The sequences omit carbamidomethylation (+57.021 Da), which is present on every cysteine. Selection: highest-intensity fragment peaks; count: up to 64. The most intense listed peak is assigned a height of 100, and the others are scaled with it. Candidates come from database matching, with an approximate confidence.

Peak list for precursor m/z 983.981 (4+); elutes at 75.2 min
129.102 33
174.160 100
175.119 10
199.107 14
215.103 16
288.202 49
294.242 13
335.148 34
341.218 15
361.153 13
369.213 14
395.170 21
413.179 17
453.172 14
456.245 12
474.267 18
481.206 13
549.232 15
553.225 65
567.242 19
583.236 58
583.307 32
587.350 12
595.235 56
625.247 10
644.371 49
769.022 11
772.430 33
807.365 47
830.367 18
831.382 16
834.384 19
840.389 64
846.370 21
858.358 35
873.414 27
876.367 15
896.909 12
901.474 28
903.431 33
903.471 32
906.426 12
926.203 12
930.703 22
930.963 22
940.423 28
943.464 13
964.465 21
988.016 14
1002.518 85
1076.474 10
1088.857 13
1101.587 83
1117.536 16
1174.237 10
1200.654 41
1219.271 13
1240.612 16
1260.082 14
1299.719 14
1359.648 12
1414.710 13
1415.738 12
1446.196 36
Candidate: VDPTGLSCIVPM(+15.99)ASHVDQTEHDLDVVVTEQGLADLR (confident)
Residues the ladder does not order: V1-D2, P3-T4, G5-L6, S7-C8, I9-V10, P11-L23, A33-D34
Marked peaks: 175.119 y1; 288.202 y2; 474.267 y4; 587.350 y5; 644.371 y6; 772.430 y7; 901.474 y8; 1002.518 y9; 1101.587 y10; 1200.654 y11; 1299.719 y12; 1446.196 y26 2+; 964.465 y26 3+; 1117.536 y30 3+; 1174.237 y32 3+; 215.103 b2; 583.307 b6; 830.367 b8; 1260.082 b23 2+; 840.389 b23 3+; 361.153 internal-LSC; 369.213 internal-PTGL; 456.245 internal-PTGLS; 481.206 internal-HDLD

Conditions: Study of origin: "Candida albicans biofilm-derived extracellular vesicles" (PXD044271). Source organism: Candida albicans. Proteomic identification of proteins carried by extracellular vesicles isolated from 48-h biofilms of Candida albicans, used to study the vesicles' roles in caspofungin tolerance, biofilm detachment and proteolytic activity. The deposited run covers vesicles from strain SC5314. Proteolytic enzyme: trypsin. The mass spectrometer was Q Exactive HF.